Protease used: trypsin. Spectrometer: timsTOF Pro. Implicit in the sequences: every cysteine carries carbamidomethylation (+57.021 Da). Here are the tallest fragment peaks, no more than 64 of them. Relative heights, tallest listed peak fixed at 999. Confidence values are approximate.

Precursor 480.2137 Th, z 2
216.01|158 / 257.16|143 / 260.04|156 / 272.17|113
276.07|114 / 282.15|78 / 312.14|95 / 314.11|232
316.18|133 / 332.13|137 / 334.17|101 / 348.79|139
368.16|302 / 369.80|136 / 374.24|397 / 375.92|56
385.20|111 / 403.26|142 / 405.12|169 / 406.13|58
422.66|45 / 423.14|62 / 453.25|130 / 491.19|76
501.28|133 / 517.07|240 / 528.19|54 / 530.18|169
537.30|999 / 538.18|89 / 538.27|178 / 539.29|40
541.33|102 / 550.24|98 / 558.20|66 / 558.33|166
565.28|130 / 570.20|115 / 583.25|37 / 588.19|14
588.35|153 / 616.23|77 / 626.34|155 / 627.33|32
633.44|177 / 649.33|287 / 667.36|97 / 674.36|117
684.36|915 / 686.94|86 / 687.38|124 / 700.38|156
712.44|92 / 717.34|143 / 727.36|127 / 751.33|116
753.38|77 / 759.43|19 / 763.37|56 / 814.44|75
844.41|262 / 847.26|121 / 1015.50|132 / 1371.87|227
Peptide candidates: {"DCFYGIGK": "95%"}
Modifications: only the fixed ones
Calculated mass: 958.4219 Da
Mass error: -9.4 ppm
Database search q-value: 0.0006
From protein: Putative keratin-associated protein (A0A8K1W198)
Measured neutral mass: 958.413 Da
Assigned peaks: 537.30 (y5) | 684.36 (y6) | 374.24 (y4) | 368.16 (int. FYG) | 844.41 (y7) | 405.12 (b3-H2O) | 276.07 (b2) | 334.17 (y6-NH3²⁺) | 423.14 (b3) | 528.19 (int. CFYG)